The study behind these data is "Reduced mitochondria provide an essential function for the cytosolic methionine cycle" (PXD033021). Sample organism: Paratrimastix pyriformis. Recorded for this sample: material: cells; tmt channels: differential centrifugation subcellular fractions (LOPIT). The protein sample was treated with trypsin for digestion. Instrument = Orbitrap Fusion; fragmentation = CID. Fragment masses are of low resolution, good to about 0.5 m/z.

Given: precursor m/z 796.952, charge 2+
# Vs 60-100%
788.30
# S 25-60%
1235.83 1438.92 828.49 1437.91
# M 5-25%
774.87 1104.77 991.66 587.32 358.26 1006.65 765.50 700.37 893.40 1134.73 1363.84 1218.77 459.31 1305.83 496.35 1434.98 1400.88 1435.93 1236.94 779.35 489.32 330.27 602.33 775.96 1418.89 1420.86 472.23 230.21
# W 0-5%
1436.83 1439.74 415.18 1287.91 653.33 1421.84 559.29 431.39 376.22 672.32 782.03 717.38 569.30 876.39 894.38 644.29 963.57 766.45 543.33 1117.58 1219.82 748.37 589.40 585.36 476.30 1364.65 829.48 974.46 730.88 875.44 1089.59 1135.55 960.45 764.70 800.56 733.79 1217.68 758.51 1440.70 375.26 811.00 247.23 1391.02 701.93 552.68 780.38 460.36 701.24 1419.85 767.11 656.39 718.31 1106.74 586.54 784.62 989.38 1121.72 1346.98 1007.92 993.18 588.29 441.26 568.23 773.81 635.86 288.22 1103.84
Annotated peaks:
m/z 330.27: a1
m/z 358.26: b1
m/z 431.39: a2
m/z 459.31: b2
m/z 460.36: b2 13C
m/z 472.23: y4-NH3
m/z 489.32: y4
m/z 569.30: b3-H2O
m/z 585.36: y5-NH3
m/z 587.32: b3
m/z 588.29: b3 13C
m/z 602.33: y5
m/z 700.37: b4
m/z 701.24: b4 13C
m/z 765.50: y6
m/z 766.45: y6 13C
m/z 788.30: parent-H2O++
m/z 800.56: a5
m/z 828.49: b5
m/z 829.48: b5 13C
m/z 875.44: y7-H2O
m/z 893.40: y7
m/z 894.38: y7 13C
m/z 963.57: a6
m/z 974.46: b6-NH3
m/z 991.66: b6
m/z 1006.65: y8
m/z 1104.77: b7
m/z 1117.58: y9-NH3
m/z 1134.73: y9
m/z 1135.55: y9 13C
m/z 1217.68: y10-H2O
m/z 1218.77: b8
m/z 1219.82: b8 13C
m/z 1235.83: y10
m/z 1236.94: y10 13C
m/z 1305.83: b9
m/z 1400.88: b10-H2O
m/z 1418.89: b10
m/z 1419.85: b10 13C
Match: (tmt)-QTQLQYLNSIR (confidence 0.99)
PTMs: a TMT 6/10/11-plex tag on the N-terminus | Molecular formula: C67[13C]4H118N19[15N]O21 | Calculated monoisotopic mass: 1591.8885 Da | Explained intensity: 64% | Cleavages seen: 10 of 10 | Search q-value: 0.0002 | Protein match: U3 small nucleolar RNA-associated protein 11 (PAPYR_10212, A0ABQ8UAC1) | Protein positions: 91-101